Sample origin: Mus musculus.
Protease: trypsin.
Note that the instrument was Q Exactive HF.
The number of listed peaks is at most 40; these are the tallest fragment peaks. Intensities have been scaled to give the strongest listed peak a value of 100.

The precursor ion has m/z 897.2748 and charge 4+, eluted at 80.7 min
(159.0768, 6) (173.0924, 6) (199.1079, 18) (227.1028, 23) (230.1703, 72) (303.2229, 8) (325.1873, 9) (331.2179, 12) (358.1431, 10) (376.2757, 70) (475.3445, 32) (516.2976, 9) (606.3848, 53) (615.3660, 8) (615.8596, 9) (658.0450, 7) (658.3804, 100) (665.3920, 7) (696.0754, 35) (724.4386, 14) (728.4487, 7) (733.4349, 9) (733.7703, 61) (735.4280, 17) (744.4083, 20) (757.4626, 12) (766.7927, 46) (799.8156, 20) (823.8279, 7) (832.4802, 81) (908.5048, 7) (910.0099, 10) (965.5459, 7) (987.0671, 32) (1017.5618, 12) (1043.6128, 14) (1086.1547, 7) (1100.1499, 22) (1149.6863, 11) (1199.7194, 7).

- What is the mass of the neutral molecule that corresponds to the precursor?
  (m/z − 1.00728) × 4 = 3585.070 Da.

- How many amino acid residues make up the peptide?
  Its length is 25 residues.

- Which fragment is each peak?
  376.2757 -> y1, 475.3445 -> y2, 606.3848 -> y3, 735.4280 -> y4, 832.4802 -> y5, 1017.5618 -> y7, 331.2179 -> b1, 516.2976 -> b3, 744.4083 -> b5, 615.8596 -> b7^2, 665.3920 -> b8^2, 987.0671 -> b12^2, 658.3804 -> b12^3, 1043.6128 -> b13^2, 696.0754 -> b13^3, 1100.1499 -> b14^2, 733.7703 -> b14^3, 1149.6863 -> b15^2, 766.7927 -> b15^3, 799.8156 -> b16^3, 303.2229 -> a1, 159.0768 -> internal TG, 173.0924 -> internal AT, 199.1079 -> internal PE-28, 227.1028 -> internal PE, 358.1431 -> internal PEM, 230.1703 -> whole tag

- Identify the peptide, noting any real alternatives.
  (tmt)-TANLDK(tmt)EVNK(tmt)GDILVVATGQPEMVK(tmt)
Confidence in the match: 99%
Other contenders: nothing close

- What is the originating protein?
  C-1-tetrahydrofolate synthase, cytoplasmic (Mthfd1, Q922D8), residues 199 to 223.

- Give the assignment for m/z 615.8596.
  The peak at m/z 615.8596 is b7^2: the first 7 residues (TANLDKE), charge 2+.